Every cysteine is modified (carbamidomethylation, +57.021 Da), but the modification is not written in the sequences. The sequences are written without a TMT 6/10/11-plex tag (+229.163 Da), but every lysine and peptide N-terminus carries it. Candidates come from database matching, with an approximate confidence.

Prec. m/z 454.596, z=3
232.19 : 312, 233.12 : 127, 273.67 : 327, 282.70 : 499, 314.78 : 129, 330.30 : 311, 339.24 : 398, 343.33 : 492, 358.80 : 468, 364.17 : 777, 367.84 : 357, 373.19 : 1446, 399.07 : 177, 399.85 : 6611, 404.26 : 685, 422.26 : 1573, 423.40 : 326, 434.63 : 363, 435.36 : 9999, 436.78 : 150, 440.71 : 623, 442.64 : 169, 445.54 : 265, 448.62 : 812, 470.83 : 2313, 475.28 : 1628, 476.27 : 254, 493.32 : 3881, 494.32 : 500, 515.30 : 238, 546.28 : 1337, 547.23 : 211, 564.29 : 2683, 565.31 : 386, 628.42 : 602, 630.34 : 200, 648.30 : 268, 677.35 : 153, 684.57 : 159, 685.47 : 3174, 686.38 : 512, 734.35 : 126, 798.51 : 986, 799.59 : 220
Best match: VADIGLAAW[Trp->Kynurenin]GR [90%]
Modified residues: oxidation to kynurenine on W9
Chemical formula: C58[13C]4H101N16[15N]O17
Calculated monoisotopic mass: 1360.7666 Da
Share of listed intensity explained: 84%
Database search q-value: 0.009
Protein: Adenosylhomocysteinase (AHCY, P23526)
Ion assignments: 435.36 b7²⁺, 399.85 b6²⁺, 493.32 y4, 685.47 b5, 564.29 y5, 470.83 b8²⁺, 475.28 y4-H2O, 422.26 y3, 798.51 b6, 448.62 precursor-H2O³⁺, 404.26 y3-H2O, 628.42 b4, 686.38 b5 M+1, 494.32 y4 M+1, 282.70 y5²⁺, 343.33 b5²⁺, 339.24 y6²⁺, 565.31 y5 M+1, 367.84 y7²⁺, 423.40 y3 M+1, 232.19 y2, 515.30 b3, 799.59 b6 M+1, 677.35 y6, 734.35 y7

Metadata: The analysed material came from Homo sapiens. The sample: fraction: 17. Peptides were generated by digestion with trypsin. MS instrument: Orbitrap Fusion Lumos | fragmentation: CID. The fragment scans are low resolution (about ±0.5 m/z).